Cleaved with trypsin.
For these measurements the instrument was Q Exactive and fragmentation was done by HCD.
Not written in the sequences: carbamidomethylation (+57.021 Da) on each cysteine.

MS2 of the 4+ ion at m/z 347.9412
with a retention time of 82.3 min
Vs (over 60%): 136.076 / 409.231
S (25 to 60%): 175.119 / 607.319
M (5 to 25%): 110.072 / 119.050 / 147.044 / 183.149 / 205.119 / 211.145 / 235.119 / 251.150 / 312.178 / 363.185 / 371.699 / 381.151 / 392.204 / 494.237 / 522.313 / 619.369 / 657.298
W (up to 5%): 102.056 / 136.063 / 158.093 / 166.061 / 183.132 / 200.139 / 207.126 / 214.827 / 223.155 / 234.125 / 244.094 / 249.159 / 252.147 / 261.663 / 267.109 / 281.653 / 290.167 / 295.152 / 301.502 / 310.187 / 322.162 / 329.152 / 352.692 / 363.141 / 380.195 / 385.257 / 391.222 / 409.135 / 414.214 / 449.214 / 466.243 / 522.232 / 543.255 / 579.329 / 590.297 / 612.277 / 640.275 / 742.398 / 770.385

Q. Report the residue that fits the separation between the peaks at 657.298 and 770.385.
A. That is a gap of 113.087, so it matches leucine or isoleucine (L/I) (residue mass 113.084).

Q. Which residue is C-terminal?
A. Arginine, written R.

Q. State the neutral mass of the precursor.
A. Subtract 1.00728 from the m/z and multiply the result by 4: 1387.736 Da.

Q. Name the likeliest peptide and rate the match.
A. YLHENLPLPHR
Match confidence: 99%

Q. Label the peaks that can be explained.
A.
102.056 imm. E
110.072 imm. H
136.076 imm. Y
158.093 y1-17
175.119 y1
183.149 LP-28 internal
205.119 y3^2
207.126 y5^3
211.145 LP internal
223.155 LH-28 internal
235.119 PH internal
244.094 EN internal
249.159 a2
251.150 LH internal
261.663 y4^2
267.109 HE internal
295.152 y2-17
310.187 y5^2
312.178 y2
329.152 b5^2
363.141 HEN-18 internal
380.195 LHE internal
381.151 HEN internal
391.222 y3-18
392.204 y3-17
409.231 y3
414.214 b3
494.237 LHEN internal
522.313 y4
543.255 b4
619.369 y5
640.275 b5-17
657.298 b5
770.385 b6